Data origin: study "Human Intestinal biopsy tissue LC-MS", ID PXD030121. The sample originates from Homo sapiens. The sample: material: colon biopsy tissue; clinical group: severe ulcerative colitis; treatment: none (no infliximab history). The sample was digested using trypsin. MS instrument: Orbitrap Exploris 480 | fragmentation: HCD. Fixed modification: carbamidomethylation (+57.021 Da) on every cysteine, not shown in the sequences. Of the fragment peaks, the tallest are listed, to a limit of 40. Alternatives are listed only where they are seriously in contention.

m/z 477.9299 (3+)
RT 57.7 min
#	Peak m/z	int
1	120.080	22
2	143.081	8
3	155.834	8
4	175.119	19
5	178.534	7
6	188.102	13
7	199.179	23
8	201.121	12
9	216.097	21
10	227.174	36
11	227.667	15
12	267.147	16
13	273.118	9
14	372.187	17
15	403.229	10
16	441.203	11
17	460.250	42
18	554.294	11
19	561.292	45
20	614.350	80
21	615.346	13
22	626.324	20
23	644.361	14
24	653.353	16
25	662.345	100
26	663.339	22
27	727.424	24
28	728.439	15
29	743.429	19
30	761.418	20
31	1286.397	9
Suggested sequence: NTGVISVVTTGLDR (99%)
Mods: none
Elemental formula: C60H106N18O22
Monoisotopic mass: 1430.7729 Da
Mass error: -3.5 ppm
Cleavages seen: 9 of 13
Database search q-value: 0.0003
Protein: Cadherin-1 (CDH1, P12830)
Residues: 322-335
Fragment ions:
  175.119 y1
  188.102 a2
  201.121 internal IS
  216.097 b2
  273.118 b3
  372.187 b4
  403.229 y3
  460.250 y4
  554.294 b6-H2O
  561.292 y5
  653.353 b7-H2O
  662.345 y6
  761.418 y7